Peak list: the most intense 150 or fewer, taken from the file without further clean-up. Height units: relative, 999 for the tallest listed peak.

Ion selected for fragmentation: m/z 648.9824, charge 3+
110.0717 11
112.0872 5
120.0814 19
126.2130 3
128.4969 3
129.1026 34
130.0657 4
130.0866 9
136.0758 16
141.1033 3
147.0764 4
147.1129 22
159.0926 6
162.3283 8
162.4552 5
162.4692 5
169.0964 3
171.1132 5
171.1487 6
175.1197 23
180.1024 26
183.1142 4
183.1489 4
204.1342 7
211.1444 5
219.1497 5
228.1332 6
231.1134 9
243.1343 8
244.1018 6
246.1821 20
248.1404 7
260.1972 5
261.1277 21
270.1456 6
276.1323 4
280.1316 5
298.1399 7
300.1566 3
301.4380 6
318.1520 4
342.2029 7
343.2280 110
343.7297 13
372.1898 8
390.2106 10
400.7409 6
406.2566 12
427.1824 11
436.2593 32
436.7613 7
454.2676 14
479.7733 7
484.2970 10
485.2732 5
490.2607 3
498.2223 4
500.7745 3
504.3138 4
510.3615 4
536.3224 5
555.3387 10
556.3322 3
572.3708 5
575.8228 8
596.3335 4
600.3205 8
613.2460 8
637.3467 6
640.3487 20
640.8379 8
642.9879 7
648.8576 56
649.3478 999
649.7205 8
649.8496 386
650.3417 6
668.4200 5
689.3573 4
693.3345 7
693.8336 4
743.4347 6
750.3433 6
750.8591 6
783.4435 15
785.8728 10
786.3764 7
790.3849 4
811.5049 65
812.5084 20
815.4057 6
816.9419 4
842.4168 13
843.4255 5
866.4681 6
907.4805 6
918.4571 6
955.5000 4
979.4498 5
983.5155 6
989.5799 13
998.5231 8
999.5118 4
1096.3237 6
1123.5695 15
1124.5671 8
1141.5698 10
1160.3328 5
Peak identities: 147.1129 y1 | 246.1821 y2 | 490.2607 y4 | 866.4681 y7 | 1123.5695 y9 | 693.3345 y11++ | 750.3433 y12++ | 785.8728 y13++ | 276.1323 b2 | 129.1026 y1-H2O | 130.0866 y1-NH3 | 248.1404 a2 | 642.9879 parent-H2O+++ | 120.0814 imm(F) | 693.8336 y11++ isotope | 786.3764 y13++ isotope | 1124.5671 y9 isotope
Best candidate: QFVANFDQEKFTEDVK
Probability correct: 90%
Other possibilities: none found
Molecular formula: C88H129N21O29
Monoisotopic mass: 1943.9265 Da
Mass error: -0.6 ppm
Bonds covered: 9 of 15
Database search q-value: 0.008
Protein: Apolipoprotein Bb, tandem duplicate 1 isoform X1 (apobb.1, A0A8M2B7H0)
Position in protein: 2123-2138
Species: Danio rerio

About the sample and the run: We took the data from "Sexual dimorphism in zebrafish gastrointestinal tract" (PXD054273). Sample from Danio rerio. The sample: material: gastrointestinal tract. Proteolysis: trypsin. Measured on Q Exactive HF (HCD).